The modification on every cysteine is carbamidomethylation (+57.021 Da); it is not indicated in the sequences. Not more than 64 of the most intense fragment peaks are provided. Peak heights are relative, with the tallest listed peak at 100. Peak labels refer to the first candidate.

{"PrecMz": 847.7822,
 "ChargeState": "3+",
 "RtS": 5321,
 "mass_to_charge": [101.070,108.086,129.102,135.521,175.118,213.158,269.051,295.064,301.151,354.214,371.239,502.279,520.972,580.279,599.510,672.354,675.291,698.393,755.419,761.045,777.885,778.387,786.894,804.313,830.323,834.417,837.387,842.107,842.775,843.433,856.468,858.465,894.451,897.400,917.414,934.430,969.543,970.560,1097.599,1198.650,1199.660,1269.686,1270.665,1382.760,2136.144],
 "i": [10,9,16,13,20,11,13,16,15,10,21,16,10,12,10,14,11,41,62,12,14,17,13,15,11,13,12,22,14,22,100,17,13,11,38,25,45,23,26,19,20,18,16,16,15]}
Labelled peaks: 101.070 (Imm-Q); 175.118 (y1); 301.151 (b3); 354.214 (y3-NH3); 371.239 (y3); 502.279 (y4); 580.279 (b10++); 675.291 (b7); 698.393 (y6); 755.419 (y7); 777.885 (b14-H2O++); 778.387 (b14-NH3++); 786.894 (b14++); 834.417 (b15-H2O++); 842.107 (p-NH3+++); 843.433 (b15++); 856.468 (y8); 917.414 (b9); 969.543 (y9); 1097.599 (y10); 1198.650 (y11); 1199.660 (y11 M+1); 1269.686 (y12); 1382.760 (y13); 2136.144 (y19-H2O)
Candidate sequences:
#1 KGDSSAEELK[GG]LATQLTGPVMPVR, probability 0.99
Formula: C108H185N31O37S | Precursor mass error: -0.8 ppm | Matched intensity: 69% | Backbone bonds with an ion: 14 of 22 | Source protein: Large ribosomal subunit protein eL13 (RPL13, P26373) | Protein positions: 136-158 | Taxon: Homo sapiens | Precursor neutral mass: 2540.325 Da | Stretches of unproven order: K1-D3, S4-E7, E8-L9, P18-V19, P21-V22

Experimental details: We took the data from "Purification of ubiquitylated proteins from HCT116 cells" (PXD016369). Taxon: Homo sapiens. Urea lysis with bortezomib; ubiquitylated proteins captured with biotinylated TR-TUBE and streptavidin beads, trypsin digestion, K-ε-GG antibody enrichment of di-Gly peptides, SDB/GC desalting; label-free LC-MS/MS on Q Exactive. Recorded for this sample: strain: HCT116; material: cells; health: colon carcinoma; treatment: untreated; dose: 0 M; time: 0 min; extract: di-Gly peptide enrichment of TUBE-captured ubiquitylated proteins. Digestion was done with trypsin. Which instrument? Q Exactive.